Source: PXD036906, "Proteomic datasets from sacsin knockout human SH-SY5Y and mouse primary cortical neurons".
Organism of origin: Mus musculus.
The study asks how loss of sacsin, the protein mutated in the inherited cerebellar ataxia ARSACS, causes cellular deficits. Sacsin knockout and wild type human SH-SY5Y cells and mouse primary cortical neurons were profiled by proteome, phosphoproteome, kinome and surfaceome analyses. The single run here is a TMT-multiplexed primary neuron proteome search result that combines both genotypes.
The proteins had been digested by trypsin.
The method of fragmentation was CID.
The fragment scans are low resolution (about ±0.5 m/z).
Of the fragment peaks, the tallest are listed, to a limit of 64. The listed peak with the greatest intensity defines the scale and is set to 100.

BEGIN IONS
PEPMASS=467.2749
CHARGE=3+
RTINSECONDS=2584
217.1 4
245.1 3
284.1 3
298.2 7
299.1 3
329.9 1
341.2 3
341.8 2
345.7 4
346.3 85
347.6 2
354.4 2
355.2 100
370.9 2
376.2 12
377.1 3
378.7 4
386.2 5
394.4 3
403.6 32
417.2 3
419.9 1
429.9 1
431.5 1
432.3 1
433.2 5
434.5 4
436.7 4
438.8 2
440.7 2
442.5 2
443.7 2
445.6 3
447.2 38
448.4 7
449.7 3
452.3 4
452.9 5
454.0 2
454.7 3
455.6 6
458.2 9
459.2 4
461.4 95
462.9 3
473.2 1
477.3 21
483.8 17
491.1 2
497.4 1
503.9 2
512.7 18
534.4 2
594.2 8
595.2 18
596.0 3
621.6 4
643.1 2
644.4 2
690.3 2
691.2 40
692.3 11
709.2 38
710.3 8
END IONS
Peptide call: (tmt)-IDHNPFAK(tmt) (near certain, 99%)
Mods: a TMT 6/10/11-plex tag on the N-terminus and a TMT 6/10/11-plex tag on K8
Molecular formula: C59[13C]8H104N14[15N]2O16
Mass error: +0.2 ppm
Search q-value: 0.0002
Ions assigned:
* 346.3 = y4++
* 355.2 = b4++
* 376.2 = y1
* 377.1 = y1 iso1
* 403.6 = b5++ or y5++
* 447.2 = y2
* 458.2 = b2
* 461.4 = parent-H2O+++
* 477.3 = b6++
* 512.7 = b7++
* 594.2 = y3
* 595.2 = b3
* 596.0 = b3 iso1
* 691.2 = y4
* 692.3 = y4 iso1
* 709.2 = b4
* 710.3 = b4 iso1